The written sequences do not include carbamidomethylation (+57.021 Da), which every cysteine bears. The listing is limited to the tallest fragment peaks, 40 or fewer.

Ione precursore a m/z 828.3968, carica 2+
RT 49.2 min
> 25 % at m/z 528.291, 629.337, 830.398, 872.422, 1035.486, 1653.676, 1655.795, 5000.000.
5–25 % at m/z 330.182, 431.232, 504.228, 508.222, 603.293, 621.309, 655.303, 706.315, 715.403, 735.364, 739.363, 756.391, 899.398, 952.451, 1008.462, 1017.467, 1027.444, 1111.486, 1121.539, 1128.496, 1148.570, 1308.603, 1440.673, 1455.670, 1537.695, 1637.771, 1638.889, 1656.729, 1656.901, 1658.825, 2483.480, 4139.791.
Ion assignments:
| m/z | ion |
|---|---|
| 330.182 | b3-18 |
| 431.232 | y3 |
| 508.222 | b4 |
| 528.291 | y4 |
| 603.293 | b5-18 |
| 621.309 | b5 |
| 629.337 | y5 |
| 872.422 | y7 |
| 899.398 | b7 |
| 1017.467 | y8-18 |
| 1035.486 | y8 |
| 1111.486 | b9-17 |
| 1128.496 | b9 |
| 1148.570 | y9 |
| 1308.603 | y10 |
| 1455.670 | y11 |
| 1655.795 | parent |
Sequences that fit:
1. VTFCLYDQTPQQR: 0.99
Calculated mass: 1654.7773 Da
Matched intensity: 46%
Bond coverage: 9 of 12
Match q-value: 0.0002

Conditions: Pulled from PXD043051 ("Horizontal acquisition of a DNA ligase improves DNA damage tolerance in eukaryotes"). The sample was obtained from Adineta vaga. Recorded for this sample: material: whole animal soluble protein extract. Cleavage enzyme: trypsin. The mass spectrometer used for acquisition was timsTOF Pro.